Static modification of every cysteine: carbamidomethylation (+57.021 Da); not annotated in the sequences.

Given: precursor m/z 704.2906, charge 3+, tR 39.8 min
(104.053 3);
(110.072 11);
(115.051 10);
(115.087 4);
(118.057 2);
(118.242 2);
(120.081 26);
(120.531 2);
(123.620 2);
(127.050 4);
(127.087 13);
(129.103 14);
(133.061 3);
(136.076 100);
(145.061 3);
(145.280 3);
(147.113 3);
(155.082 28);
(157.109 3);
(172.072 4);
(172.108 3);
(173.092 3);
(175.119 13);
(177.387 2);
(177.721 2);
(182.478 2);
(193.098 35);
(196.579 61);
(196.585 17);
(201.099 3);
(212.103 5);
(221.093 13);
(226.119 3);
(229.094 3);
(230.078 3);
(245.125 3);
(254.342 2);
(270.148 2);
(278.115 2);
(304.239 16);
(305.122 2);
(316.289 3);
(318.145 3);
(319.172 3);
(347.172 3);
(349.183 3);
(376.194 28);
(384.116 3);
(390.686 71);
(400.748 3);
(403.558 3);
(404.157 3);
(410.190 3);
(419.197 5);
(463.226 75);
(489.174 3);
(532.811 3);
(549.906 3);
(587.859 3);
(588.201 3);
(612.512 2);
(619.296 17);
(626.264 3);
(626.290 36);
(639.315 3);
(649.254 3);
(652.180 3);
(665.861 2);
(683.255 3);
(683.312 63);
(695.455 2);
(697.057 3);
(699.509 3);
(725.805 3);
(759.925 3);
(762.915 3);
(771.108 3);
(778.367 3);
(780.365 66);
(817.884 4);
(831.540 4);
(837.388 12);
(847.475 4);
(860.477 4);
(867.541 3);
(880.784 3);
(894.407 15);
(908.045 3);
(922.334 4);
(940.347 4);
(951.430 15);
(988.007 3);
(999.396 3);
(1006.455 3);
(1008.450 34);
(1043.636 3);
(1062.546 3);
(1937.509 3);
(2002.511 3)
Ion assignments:
175.119	y1 +R
319.172	y3 +GS
376.194	y4 +G
463.226	y5 +S
626.290	y6 +Y
683.312	y7 +G
780.365	y8 +P
390.686	y8(2+)
837.388	y9 +G
419.197	y9(2+)
894.407	y10 +G
951.430	y11 +G
1008.450	y12 +G
221.093	b2 +GY
940.347	b10
157.109	y1-H2O
245.125	y2-NH3
410.190	y9-H2O(2+)
922.334	b10-H2O
193.098	a2
115.051	internal GG
127.050	internal SG-H2O
127.087	internal GP-CO
145.061	internal SG
155.082	internal GP
172.072	internal GN
212.103	internal GGP
229.094	internal GGGG
230.078	internal ND
278.115	internal GGY
318.145	internal PGY
120.081	imm. F
136.076	imm. Y
Leading candidate: GYN(deam)GFGNDGGYGGGGPGYSGGSR
Probability: 80%
Alternative assignments: GYNGFGN(deam)DGGYGGGGPGYSGGSR, 15%
Localization is not certain.
Source protein: Heterogeneous nuclear ribonucleoprotein A1 (HNRNPA1, P09651)
Species: Homo sapiens

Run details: The sample material stems from Homo sapiens. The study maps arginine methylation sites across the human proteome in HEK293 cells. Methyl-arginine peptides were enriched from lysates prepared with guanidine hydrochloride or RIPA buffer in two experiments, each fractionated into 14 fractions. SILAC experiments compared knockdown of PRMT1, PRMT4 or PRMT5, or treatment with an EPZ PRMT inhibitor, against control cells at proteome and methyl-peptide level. Sample details: strain: HEK293; material: cells; fraction: 06. Fragmentation technique: HCD.